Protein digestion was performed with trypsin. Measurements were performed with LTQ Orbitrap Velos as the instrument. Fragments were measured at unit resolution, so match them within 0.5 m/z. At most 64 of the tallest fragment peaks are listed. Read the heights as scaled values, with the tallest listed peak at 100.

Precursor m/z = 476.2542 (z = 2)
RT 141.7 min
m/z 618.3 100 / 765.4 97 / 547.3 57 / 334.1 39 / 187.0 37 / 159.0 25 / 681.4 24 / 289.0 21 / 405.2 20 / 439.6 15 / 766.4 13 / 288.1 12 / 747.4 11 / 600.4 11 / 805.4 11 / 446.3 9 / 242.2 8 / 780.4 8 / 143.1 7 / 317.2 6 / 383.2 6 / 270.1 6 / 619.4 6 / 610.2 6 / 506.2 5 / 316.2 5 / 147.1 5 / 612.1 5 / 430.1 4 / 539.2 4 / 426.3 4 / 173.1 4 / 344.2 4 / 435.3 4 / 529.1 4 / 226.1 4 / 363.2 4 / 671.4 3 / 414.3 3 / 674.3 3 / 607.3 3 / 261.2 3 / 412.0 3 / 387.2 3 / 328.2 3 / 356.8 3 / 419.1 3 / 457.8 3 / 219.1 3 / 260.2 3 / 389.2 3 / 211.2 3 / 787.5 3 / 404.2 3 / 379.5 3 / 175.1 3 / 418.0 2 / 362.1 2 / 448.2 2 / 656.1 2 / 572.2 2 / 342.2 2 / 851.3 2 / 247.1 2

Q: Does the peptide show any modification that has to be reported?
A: No.

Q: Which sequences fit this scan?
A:
#1 DAFATWLK - firm

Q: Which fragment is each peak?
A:
mz,ion
147.1,y1
187.0,b2
242.2,y2-H2O
260.2,y2
334.1,b3
387.2,b4-H2O
405.2,b4
446.3,y3
506.2,b5
547.3,y4
600.4,y5-H2O
618.3,y5
619.4,y5 iso1
674.3,b6-H2O
747.4,y6-H2O
765.4,y6
766.4,y6 iso1
805.4,b7

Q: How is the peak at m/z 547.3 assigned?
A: What appears at m/z 547.3 is y4, namely the last 4 residues (TWLK), charge 1+.